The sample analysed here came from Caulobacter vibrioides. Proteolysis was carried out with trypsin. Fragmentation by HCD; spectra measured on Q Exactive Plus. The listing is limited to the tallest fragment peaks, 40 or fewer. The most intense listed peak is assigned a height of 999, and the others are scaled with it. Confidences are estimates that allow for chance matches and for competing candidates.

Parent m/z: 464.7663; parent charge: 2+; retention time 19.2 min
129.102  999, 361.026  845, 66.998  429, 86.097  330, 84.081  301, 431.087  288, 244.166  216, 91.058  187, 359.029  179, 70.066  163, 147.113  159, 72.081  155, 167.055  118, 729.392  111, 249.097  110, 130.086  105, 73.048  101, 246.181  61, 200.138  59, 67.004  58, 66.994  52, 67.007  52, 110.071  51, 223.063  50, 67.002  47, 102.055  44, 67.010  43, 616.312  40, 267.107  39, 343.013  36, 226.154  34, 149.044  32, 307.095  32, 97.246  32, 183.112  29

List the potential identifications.
1) AKLGWEPK, probability 98%

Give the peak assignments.
147.113  y1 +K
244.166  y2 +P
616.312  y5 +GWE
729.392  y6 +L
200.138  b2 +AK
129.102  y1-H2O
130.086  y1-NH3
226.154  y2-H2O
183.112  b2-NH3
70.066  P immonium
84.081  K-NH3 immonium
86.097  L/I immonium
102.055  E immonium